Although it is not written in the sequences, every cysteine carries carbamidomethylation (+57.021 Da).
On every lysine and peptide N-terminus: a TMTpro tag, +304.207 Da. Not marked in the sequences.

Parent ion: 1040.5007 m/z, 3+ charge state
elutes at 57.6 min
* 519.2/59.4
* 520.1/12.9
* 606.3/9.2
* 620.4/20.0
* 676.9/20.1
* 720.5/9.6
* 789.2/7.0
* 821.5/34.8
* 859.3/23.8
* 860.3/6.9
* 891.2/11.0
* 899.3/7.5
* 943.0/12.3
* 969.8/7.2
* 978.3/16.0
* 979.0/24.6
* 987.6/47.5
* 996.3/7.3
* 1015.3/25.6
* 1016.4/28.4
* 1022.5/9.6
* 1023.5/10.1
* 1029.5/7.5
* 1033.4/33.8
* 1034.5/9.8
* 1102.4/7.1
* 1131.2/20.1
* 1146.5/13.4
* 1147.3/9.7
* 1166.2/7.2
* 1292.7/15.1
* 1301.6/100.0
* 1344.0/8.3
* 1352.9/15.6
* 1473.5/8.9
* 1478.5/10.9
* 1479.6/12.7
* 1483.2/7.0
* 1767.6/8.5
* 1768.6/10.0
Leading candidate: VDPQDGEGHLSSDSSSALPFSQSAP[+15.9949]QR (30%); or VDPQDGEGHLSSDSSSALP[+15.9949]FSQSAPQR (5%)
The peaks do not settle the modification site.
Precursor neutral mass: 3118.480 Da
Annotated peaks (top candidate):
y25(2+) 1301.6
b2 519.2
b17(2+) 987.6
b13(2+) 821.5
y9 1033.4
y9-NH3 1016.4
y9-H2O 1015.3
b5 859.3
b10(2+) 676.9
y22(2+) 1131.2
b9(2+) 620.4
b17-H2O(2+) 978.3
b24(2+) 1352.9
y10 1146.5
b2+i 520.1
b16-H2O(2+) 943.0
y14 1478.5
y17+i 1768.6
y9+i 1034.5
y10+i 1147.3
b11(2+) 720.5
b26(2+) 1473.5
y17 1767.6
b24-NH3(2+) or b24-H2O(2+) 1344.0
b20(2+) 1166.2
y7 789.2
b5+i 860.3

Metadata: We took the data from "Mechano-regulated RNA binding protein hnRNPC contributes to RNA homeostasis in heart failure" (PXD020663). Taxon: Homo sapiens. The study asks how extracellular matrix remodelling in heart failure changes the RNA-binding protein hnRNPC, its localisation to the sarcomeric Z-disk, and alternative splicing. The proteomics part uses hnRNPC immunoprecipitation and TMT-labelled quantitative proteomics. The sample was digested using trypsin. MS/MS on Orbitrap Fusion Lumos, fragmentation by CID. Fragment masses are of low resolution, good to about 0.5 m/z.